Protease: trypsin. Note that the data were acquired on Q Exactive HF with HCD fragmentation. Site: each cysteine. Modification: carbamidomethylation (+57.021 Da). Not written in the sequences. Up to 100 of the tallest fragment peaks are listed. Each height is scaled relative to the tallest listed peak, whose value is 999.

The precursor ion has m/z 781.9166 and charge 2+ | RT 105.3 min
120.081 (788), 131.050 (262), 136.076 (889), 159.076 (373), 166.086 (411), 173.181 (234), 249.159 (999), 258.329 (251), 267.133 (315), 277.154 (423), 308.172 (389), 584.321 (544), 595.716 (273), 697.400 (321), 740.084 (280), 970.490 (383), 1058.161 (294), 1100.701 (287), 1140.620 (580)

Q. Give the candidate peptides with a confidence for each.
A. IGHYILGDTLGVGTF
Assignment confidence: 99%
Lower-ranked matches: none

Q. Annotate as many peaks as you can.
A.
| m/z | ion |
|---|---|
| 120.08 | imm F |
| 136.08 | imm Y |
| 159.08 | internal GT |
| 166.09 | y1 |
| 249.16 | internal YI-CO |
| 267.13 | y2 |
| 277.15 | internal YI |
| 308.17 | b3 |
| 584.32 | b5 |
| 697.40 | b6 |
| 970.49 | b9 |
| 1140.62 | b11 |